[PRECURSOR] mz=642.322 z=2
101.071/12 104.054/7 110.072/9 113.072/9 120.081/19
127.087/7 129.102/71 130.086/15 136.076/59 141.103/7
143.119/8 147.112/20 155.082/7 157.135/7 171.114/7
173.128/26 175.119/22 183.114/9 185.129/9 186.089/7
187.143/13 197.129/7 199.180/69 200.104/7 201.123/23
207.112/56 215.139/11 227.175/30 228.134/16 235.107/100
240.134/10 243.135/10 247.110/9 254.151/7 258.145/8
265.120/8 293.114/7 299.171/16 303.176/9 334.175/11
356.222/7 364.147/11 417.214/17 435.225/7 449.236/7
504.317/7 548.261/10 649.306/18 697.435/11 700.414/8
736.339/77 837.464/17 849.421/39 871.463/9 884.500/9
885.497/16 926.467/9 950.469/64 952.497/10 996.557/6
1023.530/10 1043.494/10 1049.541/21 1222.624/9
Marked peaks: 175.119: y1+ +R | 303.176: y3+ +AG | 548.261: y5+ +NM | 649.306: y6+ +T | 736.339: y7+ +S | 849.421: y8+ +I | 950.469: y9+ +T | 1049.541: y10+ +V | 235.107: b2+ +YA | 334.175: b3+ +V | 435.225: b4+ +T | 417.214: b4-H2O+ | 207.112: a2+ | 143.119: internal AV-CO | 171.114: internal AV | 173.128: internal VT-CO | 183.114: internal VT-H2O | 187.143: internal TI-CO | 197.129: internal TI-H2O | 201.123: internal VT | 215.139: internal TI | 104.054: imm M | 136.076: imm Y
Match: YAVTISTNMAGR (firm, 99%)
Modified residues: none
Monoisotopic mass: 1282.6340 Da
Cleavages seen: 8 of 11
Measured neutral mass: 1282.629 Da
Order taken from the database: Y1-A2, N8-M9, A10-G11

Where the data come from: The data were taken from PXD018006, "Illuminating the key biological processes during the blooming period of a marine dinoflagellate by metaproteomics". The biological material was derived from Prorocentrum donghaiense. Recorded for this sample: material: cells (field phytoplankton); setting: coastal sea, dinoflagellate bloom area; extract: tryptic peptides, high-pH reversed-phase fraction. The proteins underwent trypsin digestion. Instrument and fragmentation method: Q Exactive HF, HCD.